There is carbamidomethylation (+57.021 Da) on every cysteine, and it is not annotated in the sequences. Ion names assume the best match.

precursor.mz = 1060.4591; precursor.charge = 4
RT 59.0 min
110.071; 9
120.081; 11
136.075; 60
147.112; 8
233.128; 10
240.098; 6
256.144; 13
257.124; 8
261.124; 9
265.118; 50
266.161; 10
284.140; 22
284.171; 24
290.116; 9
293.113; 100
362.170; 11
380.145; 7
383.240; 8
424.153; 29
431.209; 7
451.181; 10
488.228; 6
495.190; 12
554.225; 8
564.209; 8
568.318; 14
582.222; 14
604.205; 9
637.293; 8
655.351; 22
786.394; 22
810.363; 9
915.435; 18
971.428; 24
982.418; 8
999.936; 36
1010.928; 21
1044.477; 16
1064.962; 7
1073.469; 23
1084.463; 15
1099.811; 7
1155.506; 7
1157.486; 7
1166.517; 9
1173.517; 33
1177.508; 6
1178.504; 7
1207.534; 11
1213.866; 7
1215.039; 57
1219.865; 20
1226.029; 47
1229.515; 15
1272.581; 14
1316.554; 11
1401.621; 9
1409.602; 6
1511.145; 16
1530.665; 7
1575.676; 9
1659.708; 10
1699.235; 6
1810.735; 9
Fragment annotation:
  147.112 y1
  284.171 y2
  383.240 y3
  568.318 y5
  655.351 y6
  786.394 y7
  915.435 y8
  1044.477 y9
  1173.517 y10
  1272.581 y11
  1401.621 y12
  1530.665 y13
  1659.708 y14
  971.428 y17++
  999.936 y18++
  1073.469 y19++
  1166.517 y20++
  1215.039 y21++
  810.363 y21+++
  1511.145 y26++
  1699.235 y29++
  1219.865 y31+++
  293.113 b2
  424.153 b3
  495.190 b4
  582.222 b5
  1810.735 b15
  266.161 y2-H2O
  1155.506 y10-H2O
  1064.962 y19-NH3++
  564.209 b5-H2O
  265.118 a2
  554.225 a5
  233.128 int PY-CO
  256.144 int PW-CO
  257.124 int QQ
  261.124 int PY
  284.140 int PW
  290.116 int MAS
  362.170 int PYT
  431.209 int PWF
  488.228 int PWFG
  637.293 int PYTFQ
  110.071 immonium H
  120.081 immonium F
  136.075 immonium Y
Top hit: YEMASPYTFQGEQQQPWFGPGQEEEVEEEMSGQVHK + a sodium ion in place of a proton (+21.982 Da) (site open) 0.90

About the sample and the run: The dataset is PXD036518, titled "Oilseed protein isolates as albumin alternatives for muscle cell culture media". The sample: organism: Brassica napus; material: rapeseed protein isolate; extract: alkaline extraction, acid precipitation, soluble at pH 7.2, ultrafiltration 3 kDa. Enzymatic digestion was performed using trypsin. The instrument in this experiment was Orbitrap Exploris 480; ions were fragmented by HCD.